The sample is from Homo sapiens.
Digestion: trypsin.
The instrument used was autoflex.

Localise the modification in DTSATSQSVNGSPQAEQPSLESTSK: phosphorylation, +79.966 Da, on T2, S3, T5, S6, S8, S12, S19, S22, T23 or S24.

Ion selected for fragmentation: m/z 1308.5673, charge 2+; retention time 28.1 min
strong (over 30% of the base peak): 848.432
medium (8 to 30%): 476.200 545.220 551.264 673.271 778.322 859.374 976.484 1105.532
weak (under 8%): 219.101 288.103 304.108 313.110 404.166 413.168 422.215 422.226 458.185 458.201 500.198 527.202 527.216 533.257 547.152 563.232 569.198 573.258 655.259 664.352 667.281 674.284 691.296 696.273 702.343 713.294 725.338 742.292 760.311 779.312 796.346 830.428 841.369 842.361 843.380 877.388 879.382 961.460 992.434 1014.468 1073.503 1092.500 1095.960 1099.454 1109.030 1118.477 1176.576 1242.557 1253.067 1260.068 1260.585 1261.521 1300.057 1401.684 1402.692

The modification must be on S12, not on S8, to fit b8 at 778.322 and b9 at 877.388. The site that agrees with b7 at 691.296, b8 at 778.322 and b9 at 877.388 is S12 and not S6. S12 accounts for b5 at 476.200, b7 at 691.296 and b8 at 778.322, which T5 cannot do. Position of the modification: S12. Written out: DTSATSQSVNGS(ph)PQAEQPSLESTSK.

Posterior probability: 0.99
Ions assigned: b3 (304.108) | y4 (422.226) | b5-H2O (458.185) | b5 (476.200) | y5-H2O (533.257) | b6-H2O (545.220) | y5 (551.264) | b6 (563.232) | y6 (664.352) | b7-H2O (673.271) | b7 (691.296) | b8-H2O (760.311) | b8 (778.322) | y8-H2O (830.428) | y8 (848.432) | b9-H2O (859.374) | b9 (877.388) | y9 (976.484) | y10 (1105.532) | y11 (1176.576) | y24-NH3²⁺ (1242.557) | precursor-NH3²⁺ (1300.057) | y13 (1401.684) | y13 13C (1402.692)